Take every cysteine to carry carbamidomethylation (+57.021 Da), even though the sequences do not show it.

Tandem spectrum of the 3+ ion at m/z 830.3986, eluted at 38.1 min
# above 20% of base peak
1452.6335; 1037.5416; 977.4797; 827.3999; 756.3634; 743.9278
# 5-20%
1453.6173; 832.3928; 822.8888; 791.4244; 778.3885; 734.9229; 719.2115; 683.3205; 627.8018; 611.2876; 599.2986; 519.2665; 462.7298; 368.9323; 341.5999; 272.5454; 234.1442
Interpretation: TARPNSEAPLSGSEDADDSNKLSK
Estimated probability: 90%
PTMs: none
Formula: C100H165N31O43
Precursor mass error: +2.5 ppm
Backbone bonds with an ion: 9 of 23
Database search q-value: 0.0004
Protein match: Eukaryotic translation initiation factor 5B (Eif5b, Q05D44)
Neutral mass: 2488.174 Da
Assignments: 234.1442: y2, 791.4244: y7, 977.4797: y9, 611.2876: y11^2, 683.3205: y13^2, 1452.6335: y14, 756.3634: b7, 827.3999: b8, 462.7298: b9^2, 1037.5416: b10, 519.2665: b10^2, 822.8888: y16-H2O^2

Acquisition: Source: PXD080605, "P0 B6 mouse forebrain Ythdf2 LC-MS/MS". organism=Mus musculus. Forebrain lysate co-immunoprecipitated with Ythdf2 antibody or IgG on Protein A/G Dynabeads; SDS-PAGE, in-gel reduction, alkylation and trypsin/Lys-C digestion; C18 cleanup; nanoLC (PepMap C18, 50 cm) on a Q Exactive Plus. Recorded for this sample: strain: C57BL/6; material: forebrain; time: postnatal day 0; genotype: Mettl14 conditional knockout (Nestin-Cre); treatment: Ythdf2 antibody pull-down; extract: co-immunoprecipitation, in-gel digest. Digestion was done with trypsin. Measured on Q Exactive Plus (HCD).